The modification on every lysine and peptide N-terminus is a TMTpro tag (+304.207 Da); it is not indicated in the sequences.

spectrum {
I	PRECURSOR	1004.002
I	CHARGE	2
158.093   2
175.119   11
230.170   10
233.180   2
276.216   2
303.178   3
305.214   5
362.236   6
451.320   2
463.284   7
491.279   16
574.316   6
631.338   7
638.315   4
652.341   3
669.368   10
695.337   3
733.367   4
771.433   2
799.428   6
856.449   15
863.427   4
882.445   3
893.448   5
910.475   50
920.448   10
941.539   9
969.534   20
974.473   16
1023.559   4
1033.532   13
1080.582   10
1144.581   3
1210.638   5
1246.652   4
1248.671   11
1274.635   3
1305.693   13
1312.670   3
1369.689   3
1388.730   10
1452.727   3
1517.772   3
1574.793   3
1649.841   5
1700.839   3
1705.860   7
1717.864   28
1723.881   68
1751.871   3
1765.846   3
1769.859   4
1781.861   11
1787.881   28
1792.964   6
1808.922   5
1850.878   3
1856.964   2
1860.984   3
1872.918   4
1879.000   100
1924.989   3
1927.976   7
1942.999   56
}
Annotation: 175.119 y1 +R, 303.178 y3 +GA, 733.367 y7, 974.473 y10 +P(ox)GA, 1144.581 y12 +GI, 1312.670 y14 +PA, 1369.689 y15 +G, 362.236 b1 +G, 491.279 b2 +E, 638.315 b3 +M(ox), 695.337 b4 +G, 863.427 b6 +PA, 920.448 b7 +G, 1033.532 b8 +I, 1274.635 b11 +P(ox)GA, 158.093 y1-NH3, 669.368 y7-CH4SO, 910.475 y10-CH4SO, 1023.559 y11-CH4SO, 1080.582 y12-CH4SO, 1248.671 y14-CH4SO, 1305.693 y15-CH4SO, 1452.727 y16-CH4SO, 574.316 b3-CH4SO, 631.338 b4-CH4SO, 799.428 b6-CH4SO, 856.449 b7-CH4SO, 969.534 b8-CH4SO, 1210.638 b11-CH4SO, 463.284 a2, 305.214 tag ion
Suggested sequence: GEM(ox)GPAGIP(ox)GAP(ox)GLM(ox)GAR
P(correct): 40%
Observed mass: 2005.989 Da

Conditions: Sampled organism(s): Homo sapiens. Digested with trypsin. The mass spectrometer was Q Exactive HF-X. Note that fragments of known charge are reported as if singly charged.